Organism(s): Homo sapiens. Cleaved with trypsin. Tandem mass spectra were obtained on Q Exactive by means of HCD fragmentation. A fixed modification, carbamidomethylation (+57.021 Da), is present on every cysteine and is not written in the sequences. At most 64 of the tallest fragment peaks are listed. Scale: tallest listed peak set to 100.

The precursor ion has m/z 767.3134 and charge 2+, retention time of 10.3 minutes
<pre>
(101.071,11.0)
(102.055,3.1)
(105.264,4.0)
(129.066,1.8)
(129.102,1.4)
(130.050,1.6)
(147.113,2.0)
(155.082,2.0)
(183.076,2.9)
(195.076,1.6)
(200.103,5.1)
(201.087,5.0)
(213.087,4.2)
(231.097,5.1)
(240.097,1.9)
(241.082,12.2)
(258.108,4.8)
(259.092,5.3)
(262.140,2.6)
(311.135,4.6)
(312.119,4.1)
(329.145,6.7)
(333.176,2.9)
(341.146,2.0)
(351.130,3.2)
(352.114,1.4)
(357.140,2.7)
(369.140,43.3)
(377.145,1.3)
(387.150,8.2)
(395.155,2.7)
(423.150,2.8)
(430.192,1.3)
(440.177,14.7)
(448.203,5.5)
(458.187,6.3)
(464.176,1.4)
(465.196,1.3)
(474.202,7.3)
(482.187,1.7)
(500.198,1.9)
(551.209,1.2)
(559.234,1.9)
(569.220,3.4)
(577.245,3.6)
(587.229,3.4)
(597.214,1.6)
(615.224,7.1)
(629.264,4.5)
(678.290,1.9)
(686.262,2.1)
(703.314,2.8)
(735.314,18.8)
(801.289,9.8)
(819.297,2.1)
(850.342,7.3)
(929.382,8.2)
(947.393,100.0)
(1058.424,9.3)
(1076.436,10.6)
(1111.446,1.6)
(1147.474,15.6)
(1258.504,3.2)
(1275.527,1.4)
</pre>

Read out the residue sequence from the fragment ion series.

The precursor m/z of 767.3134 at charge 2+ translates to a neutral mass of 1532.612 Da.

y ladder from the C-terminus, baseline water + proton = 19.018:
y1 147.113: +128.095 = K
y2 262.140: +115.027 = D
y3 333.176: +71.036 = A
y4 448.203: +115.027 = D
y5 577.245: +129.042 = E
y6 678.290: +101.045 = T
y7 735.314: +57.024 = G
y8 850.342: +115.028 = D
y9 947.393: +97.051 = P
y10 1076.436: +129.043 = E
y11 1147.474: +71.038 = A
y12 1275.527: +128.053 = Q
Beyond the last y ion, up to the whole peptide (MH+): 258.09 = a mass that would fit E + E

Start at 1.007 (a proton) and follow the b series from the N-terminus:
b2 259.092: +258.085 = a mass that would fit E + E
b3 387.150: +128.058 = Q
b4 458.187: +71.037 = A
b5 587.229: +129.042 = E

Partial sequence: [258.085 Da]QAEPDGTEDADK.

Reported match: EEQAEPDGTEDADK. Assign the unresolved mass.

EE accounts for the 258.085 gap (calc. 258.085).
Whole peptide: calculated 1532.611 Da, measured 1532.612.

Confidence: 99%
Assignments:
- 147.113: y_1 +K
- 262.140: y_2 +D
- 333.176: y_3 +A
- 448.203: y_4 +D
- 577.245: y_5 +E
- 678.290: y_6 +T
- 735.314: y_7 +G
- 850.342: y_8 +D
- 947.393: y_9 +P
- 474.202: y_9++
- 1076.436: y_10 +E
- 1147.474: y_11 +A
- 1275.527: y_12 +Q
- 259.092: b_2 +EE
- 387.150: b_3 +Q
- 458.187: b_4 +A
- 587.229: b_5 +E
- 129.102: y_1-H2O
- 430.192: y_4-H2O
- 559.234: y_5-H2O
- 929.382: y_9-H2O
- 465.196: y_9-H2O++
- 1058.424: y_10-H2O
- 1258.504: y_12-NH3
- 629.264: y_12-H2O++
- 241.082: b_2-H2O
- 369.140: b_3-H2O
- 440.177: b_4-H2O
- 569.220: b_5-H2O
- 102.055: a_1
- 231.097: a_2
- 183.076: int(AE-H2O)
- 200.103: int(QA)
- 201.087: int(AE)
- 213.087: int(PD)
- 240.097: int(EQ-H2O)
- 258.108: int(EQ)
- 311.135: int(EQA-H2O)
- 329.145: int(EQA)
- 500.198: int(PDGTE)
- 615.224: int(PDGTED)
- 101.071: imm. Q